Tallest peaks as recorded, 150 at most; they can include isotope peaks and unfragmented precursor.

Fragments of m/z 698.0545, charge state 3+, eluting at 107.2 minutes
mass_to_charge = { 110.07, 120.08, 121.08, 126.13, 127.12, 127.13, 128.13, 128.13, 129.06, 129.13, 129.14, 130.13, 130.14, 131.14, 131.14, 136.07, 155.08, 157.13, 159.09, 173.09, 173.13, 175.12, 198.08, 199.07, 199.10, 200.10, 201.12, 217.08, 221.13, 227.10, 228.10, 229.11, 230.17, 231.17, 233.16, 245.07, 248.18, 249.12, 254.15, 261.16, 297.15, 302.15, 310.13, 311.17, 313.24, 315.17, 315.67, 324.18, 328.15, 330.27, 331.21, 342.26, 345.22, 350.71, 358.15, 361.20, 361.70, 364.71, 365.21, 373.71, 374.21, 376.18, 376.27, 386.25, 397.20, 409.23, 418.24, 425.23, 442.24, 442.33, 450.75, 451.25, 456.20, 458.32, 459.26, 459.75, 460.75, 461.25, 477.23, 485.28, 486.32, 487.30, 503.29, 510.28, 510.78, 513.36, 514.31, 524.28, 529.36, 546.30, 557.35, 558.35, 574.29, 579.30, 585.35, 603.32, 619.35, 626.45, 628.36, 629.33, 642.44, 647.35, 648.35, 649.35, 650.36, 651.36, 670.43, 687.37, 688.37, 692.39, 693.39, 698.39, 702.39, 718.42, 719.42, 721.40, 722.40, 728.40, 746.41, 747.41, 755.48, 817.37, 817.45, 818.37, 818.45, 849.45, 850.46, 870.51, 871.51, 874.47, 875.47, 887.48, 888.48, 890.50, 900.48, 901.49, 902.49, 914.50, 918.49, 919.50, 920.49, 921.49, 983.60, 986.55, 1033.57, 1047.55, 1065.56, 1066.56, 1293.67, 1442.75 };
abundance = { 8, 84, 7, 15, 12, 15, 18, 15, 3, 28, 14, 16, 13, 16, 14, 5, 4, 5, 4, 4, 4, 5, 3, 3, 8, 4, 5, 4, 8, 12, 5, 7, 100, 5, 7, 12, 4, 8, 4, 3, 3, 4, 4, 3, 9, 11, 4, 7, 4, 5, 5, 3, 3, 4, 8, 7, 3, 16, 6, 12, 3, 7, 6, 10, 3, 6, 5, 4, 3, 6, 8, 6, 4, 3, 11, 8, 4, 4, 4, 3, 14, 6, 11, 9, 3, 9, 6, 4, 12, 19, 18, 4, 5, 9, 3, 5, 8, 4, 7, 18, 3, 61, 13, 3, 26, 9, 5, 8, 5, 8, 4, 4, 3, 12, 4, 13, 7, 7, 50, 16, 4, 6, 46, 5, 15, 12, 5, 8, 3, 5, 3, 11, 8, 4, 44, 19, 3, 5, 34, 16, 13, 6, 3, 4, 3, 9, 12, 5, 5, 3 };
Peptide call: unknown

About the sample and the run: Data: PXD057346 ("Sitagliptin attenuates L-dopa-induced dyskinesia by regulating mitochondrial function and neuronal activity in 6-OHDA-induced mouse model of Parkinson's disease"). The sample material stems from Mus musculus. Conditions of this sample: run type: fraction series; material: striatum; mixed conditions: vehicle + L-dopa and sitagliptin + L-dopa; fraction: fraction 11. Digestion enzyme: trypsin. Instrument = Orbitrap Exploris 240; fragmentation = HCD.